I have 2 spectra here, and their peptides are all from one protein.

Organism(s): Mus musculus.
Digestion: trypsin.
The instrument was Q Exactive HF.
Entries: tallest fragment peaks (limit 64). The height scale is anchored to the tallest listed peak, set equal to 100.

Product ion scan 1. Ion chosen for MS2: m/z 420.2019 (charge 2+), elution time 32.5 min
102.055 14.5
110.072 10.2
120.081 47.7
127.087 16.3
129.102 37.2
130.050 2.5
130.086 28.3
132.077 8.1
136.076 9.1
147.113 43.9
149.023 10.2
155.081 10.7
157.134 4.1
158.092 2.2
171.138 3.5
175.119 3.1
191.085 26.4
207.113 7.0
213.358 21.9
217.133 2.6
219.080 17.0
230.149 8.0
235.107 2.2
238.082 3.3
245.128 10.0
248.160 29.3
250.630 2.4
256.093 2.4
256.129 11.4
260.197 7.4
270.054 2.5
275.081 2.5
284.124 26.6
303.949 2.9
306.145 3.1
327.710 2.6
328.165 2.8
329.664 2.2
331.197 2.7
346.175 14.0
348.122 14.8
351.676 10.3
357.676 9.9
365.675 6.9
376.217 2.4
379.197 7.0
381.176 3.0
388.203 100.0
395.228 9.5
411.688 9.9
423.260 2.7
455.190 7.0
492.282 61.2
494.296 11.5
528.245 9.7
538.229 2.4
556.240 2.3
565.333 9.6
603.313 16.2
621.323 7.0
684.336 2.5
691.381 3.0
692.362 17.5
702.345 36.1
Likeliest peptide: M[Oxidation]AEPFTK - very strong
Peak labels: 147.113 y1+, 248.160 y2+, 395.228 y3+, 492.282 y4+, 621.323 y5+, 692.362 y6+, 219.080 b2+, 348.122 b3+, 129.102 y1-H2O+, 130.086 y1-NH3+, 230.149 y2-H2O+, 603.313 y5-H2O+, 155.081 b2-CH4SO+, 284.124 b3-CH4SO+, 381.176 b4-CH4SO+, 528.245 b5-CH4SO+, 191.085 a2+, 388.203 precursor-CH4SO++, 411.688 precursor-NH3++, 217.133 int PF-CO, 245.128 int PF, 328.165 int PFT-H2O, 346.175 int PFT, 102.055 immonium E, 120.081 immonium F

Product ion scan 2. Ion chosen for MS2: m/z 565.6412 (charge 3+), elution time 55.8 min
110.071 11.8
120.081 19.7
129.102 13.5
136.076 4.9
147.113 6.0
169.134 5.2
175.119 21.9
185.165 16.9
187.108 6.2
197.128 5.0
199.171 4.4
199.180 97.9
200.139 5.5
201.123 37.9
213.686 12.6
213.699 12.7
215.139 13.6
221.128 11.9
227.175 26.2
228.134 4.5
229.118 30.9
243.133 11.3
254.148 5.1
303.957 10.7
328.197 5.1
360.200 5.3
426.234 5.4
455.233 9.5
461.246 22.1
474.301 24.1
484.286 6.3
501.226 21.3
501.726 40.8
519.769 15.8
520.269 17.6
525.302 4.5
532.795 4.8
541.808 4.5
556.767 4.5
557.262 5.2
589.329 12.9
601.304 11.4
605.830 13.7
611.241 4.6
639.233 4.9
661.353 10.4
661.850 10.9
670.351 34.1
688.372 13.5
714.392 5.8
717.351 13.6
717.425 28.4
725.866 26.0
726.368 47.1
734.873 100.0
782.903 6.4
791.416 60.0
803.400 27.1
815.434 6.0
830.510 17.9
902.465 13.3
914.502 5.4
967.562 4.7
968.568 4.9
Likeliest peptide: ILEEENHIKDVLSR - very strong
Peak labels: 175.119 y1+, 474.301 y4+, 589.329 y5+, 717.425 y6+, 830.510 y7+, 967.562 y8+, 484.286 y8++, 605.830 y10++, 670.351 y11++, 734.873 y12++, 791.416 y13++, 227.175 b2+, 532.795 y9-NH3++, 725.866 y12-H2O++, 782.903 y13-NH3++, 199.180 a2+, 201.123 int LS, 215.139 int LE-CO, 243.133 int LE, 110.071 immonium H, 968.568 y8+ iso1

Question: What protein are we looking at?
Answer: Exportin-5 (Xpo5, Q924C1).

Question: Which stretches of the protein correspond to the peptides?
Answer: ILEEENHIKDVLSR (105-118), MAEPFTK (795-801).

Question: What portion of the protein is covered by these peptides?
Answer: 21 of 1204 residues (2%).